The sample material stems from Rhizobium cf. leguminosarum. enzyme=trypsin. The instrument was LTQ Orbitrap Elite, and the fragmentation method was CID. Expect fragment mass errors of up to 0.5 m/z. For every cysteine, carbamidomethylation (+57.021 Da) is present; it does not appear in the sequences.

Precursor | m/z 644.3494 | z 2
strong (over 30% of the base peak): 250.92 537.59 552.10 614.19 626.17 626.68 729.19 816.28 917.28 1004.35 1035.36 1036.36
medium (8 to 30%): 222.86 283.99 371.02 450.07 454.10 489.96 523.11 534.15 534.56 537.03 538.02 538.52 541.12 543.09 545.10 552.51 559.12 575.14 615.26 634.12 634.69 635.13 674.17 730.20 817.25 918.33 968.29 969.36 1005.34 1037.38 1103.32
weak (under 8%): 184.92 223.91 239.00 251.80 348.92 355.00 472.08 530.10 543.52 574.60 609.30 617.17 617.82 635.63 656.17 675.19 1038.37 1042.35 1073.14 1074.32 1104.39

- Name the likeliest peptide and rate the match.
  #1 ALVSTSDPASLAR | 99%

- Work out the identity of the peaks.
  614.19 y6
729.19 y7
816.28 y8
917.28 y9
1004.35 y10
1103.32 y11
552.10 y11(2+)
184.92 b2
283.99 b3
371.02 b4
472.08 b5
559.12 b6
674.17 b7
1042.35 b11
454.10 b5-H2O
541.12 b6-H2O
656.17 b7-H2O
635.13 precursor-H2O(2+)
615.26 y6 13C
675.19 b7 13C
730.20 y7 13C
817.25 y8 13C
918.33 y9 13C
1005.34 y10 13C
1104.39 y11 13C

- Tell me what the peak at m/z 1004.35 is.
  What appears at m/z 1004.35 is y10, namely the last 10 residues (STSDPASLAR), charge 1+.

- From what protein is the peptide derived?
  ParB/RepB/Spo0J family partition protein (ELI19_21530, A0ABD7PYV6, Rhizobium leguminosarum), residues 195 to 207; number of other genes with the same peptide: 8.

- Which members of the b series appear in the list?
  b2, b3, b4, b5, b6, b7 and b11.